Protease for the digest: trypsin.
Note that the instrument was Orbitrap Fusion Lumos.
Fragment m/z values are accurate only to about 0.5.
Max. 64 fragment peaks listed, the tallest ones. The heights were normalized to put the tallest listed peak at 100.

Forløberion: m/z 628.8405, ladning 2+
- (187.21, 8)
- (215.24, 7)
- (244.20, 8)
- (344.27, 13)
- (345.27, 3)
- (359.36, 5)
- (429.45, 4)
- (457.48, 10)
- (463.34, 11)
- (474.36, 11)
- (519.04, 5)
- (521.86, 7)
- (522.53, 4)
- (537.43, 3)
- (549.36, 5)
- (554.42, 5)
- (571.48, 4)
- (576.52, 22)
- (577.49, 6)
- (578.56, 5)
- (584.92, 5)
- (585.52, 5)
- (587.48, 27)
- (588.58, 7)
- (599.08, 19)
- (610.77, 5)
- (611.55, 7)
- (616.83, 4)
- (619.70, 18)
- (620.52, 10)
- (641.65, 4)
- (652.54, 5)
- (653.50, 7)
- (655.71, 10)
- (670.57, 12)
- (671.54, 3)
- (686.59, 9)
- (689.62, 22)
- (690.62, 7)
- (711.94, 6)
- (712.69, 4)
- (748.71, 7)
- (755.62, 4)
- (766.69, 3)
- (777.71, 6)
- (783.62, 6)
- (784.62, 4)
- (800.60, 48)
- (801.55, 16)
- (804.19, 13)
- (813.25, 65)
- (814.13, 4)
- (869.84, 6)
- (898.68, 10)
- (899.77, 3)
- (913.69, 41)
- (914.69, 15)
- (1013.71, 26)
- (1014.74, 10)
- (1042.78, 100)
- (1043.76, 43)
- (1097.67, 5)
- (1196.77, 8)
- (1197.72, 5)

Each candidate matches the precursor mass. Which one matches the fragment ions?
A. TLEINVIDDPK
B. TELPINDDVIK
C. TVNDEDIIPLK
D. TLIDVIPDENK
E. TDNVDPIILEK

Answer: A
How many b and y ions does each candidate match? 18 for A, 9 for B, 1 for C, 6 for D and 4 for E.

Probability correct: 99%
Matched peaks: {"215.24": "b2", "244.20": "y2", "344.27": "b3", "359.36": "y3", "429.45": "a4", "457.48": "b4", "474.36": "y4", "554.42": "b5-NH3", "571.48": "b5", "587.48": "y5", "588.58": "y5 isotope", "652.54": "b6-H2O", "653.50": "b6-NH3", "670.57": "b6", "671.54": "b6 isotope", "686.59": "y6", "755.62": "a7", "766.69": "b7-NH3", "783.62": "b7", "800.60": "y7", "801.55": "y7 isotope", "898.68": "b8", "899.77": "b8 isotope", "913.69": "y8", "914.69": "y8 isotope", "1013.71": "b9", "1014.74": "b9 isotope", "1042.78": "y9", "1043.76": "y9 isotope"}